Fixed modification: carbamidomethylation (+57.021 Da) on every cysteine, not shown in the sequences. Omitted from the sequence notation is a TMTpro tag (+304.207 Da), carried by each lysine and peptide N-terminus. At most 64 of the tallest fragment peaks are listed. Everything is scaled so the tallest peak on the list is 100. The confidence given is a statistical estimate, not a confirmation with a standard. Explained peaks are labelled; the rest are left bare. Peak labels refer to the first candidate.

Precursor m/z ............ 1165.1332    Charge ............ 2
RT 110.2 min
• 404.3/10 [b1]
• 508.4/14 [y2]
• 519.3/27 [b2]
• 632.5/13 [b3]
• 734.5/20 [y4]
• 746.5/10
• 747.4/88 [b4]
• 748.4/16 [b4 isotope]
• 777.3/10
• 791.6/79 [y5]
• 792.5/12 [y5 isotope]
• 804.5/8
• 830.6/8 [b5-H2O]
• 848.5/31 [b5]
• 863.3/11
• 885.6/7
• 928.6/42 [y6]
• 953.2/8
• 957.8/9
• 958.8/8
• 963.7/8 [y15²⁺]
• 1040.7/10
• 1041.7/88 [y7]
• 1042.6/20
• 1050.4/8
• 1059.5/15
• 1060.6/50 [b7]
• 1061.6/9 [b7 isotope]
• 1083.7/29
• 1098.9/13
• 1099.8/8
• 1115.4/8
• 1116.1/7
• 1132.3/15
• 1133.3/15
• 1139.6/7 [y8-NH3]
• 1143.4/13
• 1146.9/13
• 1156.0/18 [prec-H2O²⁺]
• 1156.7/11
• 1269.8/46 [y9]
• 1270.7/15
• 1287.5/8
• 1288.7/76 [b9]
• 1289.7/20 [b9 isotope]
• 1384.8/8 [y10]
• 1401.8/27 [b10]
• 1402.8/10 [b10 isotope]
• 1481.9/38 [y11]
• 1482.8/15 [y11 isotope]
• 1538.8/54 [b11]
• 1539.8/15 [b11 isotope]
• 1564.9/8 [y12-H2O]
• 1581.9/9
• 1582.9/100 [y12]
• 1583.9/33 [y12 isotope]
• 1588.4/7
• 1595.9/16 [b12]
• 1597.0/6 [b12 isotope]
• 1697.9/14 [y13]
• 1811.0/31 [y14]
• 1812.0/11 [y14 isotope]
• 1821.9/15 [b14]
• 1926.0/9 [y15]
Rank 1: VDIDTPDIDIHGPEGK, confident, 99%
PTMs: only the fixed ones | Theoretical neutral mass: 2328.2458 Da | Intensity explained: 79% | Cleavages seen: 12 of 15 | Protein match: Neuroblast differentiation-associated protein AHNAK (AHNAK, Q09666) | Position in protein: 4096-4111 | Measured neutral mass: 2328.252 Da | Residues whose order the peaks leave open: I8-D9, P13-E14, G15-K16

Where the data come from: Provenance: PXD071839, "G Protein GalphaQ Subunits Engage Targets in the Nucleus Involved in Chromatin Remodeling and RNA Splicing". This sample is of Homo sapiens origin. Conditions of this sample: strain: HEK293A; material: cells; extract: streptavidin pulldown of biotinylated proteins; multiplexed conditions: Galphaq(Q209L)-TurboID, Galphaq(wild type)-TurboID, TurboID-CaaX control. Proteolytic enzyme: trypsin. Fragment spectra were generated by CID and measured on Orbitrap Fusion. Fragments were measured at unit resolution, so match them within 0.5 m/z.